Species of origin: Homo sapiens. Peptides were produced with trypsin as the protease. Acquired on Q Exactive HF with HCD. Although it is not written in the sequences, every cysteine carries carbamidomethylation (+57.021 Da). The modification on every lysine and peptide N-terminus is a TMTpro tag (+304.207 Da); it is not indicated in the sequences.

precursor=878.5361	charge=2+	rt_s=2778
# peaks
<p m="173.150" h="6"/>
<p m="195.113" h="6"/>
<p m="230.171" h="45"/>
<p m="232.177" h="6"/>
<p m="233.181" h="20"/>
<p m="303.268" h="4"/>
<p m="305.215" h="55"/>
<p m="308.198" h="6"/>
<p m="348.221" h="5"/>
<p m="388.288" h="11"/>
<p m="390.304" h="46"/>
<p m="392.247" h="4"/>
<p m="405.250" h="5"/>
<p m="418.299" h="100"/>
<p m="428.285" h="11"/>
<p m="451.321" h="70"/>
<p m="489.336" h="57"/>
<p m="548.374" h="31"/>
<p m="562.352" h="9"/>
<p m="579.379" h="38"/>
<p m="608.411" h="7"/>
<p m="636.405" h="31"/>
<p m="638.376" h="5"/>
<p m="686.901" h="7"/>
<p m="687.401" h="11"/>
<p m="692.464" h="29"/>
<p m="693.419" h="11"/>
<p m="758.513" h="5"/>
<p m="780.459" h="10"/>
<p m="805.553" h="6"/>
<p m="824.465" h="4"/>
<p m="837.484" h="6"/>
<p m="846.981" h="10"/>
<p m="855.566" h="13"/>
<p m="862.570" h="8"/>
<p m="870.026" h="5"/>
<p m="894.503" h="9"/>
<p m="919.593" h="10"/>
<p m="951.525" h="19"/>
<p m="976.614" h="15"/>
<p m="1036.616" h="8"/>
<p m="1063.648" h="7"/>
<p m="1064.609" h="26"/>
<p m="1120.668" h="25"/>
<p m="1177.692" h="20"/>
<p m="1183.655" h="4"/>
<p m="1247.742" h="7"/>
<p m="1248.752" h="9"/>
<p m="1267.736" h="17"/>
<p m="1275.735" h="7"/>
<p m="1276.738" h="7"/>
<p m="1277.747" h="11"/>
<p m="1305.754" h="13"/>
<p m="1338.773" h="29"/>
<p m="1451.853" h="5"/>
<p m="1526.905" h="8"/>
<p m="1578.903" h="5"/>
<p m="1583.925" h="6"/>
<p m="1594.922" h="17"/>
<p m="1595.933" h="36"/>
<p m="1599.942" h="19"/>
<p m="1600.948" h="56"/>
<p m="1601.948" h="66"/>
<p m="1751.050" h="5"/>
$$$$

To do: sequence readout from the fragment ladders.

The 2+ precursor at m/z 878.5361 corresponds to a neutral mass of 1755.058 Da.

y series (read from the C-terminus; start 19.018, water plus a proton):
y1 451.321: +432.303 = K(+304.21)
y2 579.379: +128.058 = Q
y3 692.464: +113.085 = L/I
y4 805.553: +113.089 = L/I
y5 862.570: +57.017 = G
y6 919.593: +57.023 = G
y7 976.614: +57.021 = G
y8 1063.648: +87.034 = S
y9 1120.668: +57.020 = G
y10 1267.736: +147.068 = F
y11 1338.773: +71.037 = A
Step from the last y ion to MH+: 417.29 = L/I with the terminal +304.21

Starting from a proton (1.007), the b series reads from the N-terminus:
b1 418.299: +417.292 = L/I with the terminal +304.21
b2 489.336: +71.037 = A
b3 636.405: +147.069 = F
b5 780.459: +144.054 = a gap that may be G + S (this step gives no order)
b6 837.484: +57.025 = G
b7 894.503: +57.019 = G
b8 951.525: +57.022 = G
b9 1064.609: +113.084 = L/I
b10 1177.692: +113.083 = L/I
b11 1305.754: +128.062 = Q
Final b -> MH+ less water: 432.30 = K(+304.21)

Assigned peptide IAFGSGGGLLQK, theoretical mass 1755.054 Da. Caveat: nothing in these steps tells L from I.

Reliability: 0.99
Assigned peaks: intact tag at 305.215, a1 at 390.304, b1 at 418.299, y1 at 451.321, b2 at 489.336, y2-NH3 at 562.352, y2 at 579.379, a3 at 608.411, b3 at 636.405, y3 at 692.464, b5 at 780.459, y4 at 805.553, b6 at 837.484, y5 at 862.570, prec-NH3^2 at 870.026, b7 at 894.503, y6 at 919.593, b8 at 951.525, y7 at 976.614, a9 at 1036.616, y8 at 1063.648, b9 at 1064.609, y9 at 1120.668, b10 at 1177.692, y10 at 1267.736, b11 at 1305.754, y11 at 1338.773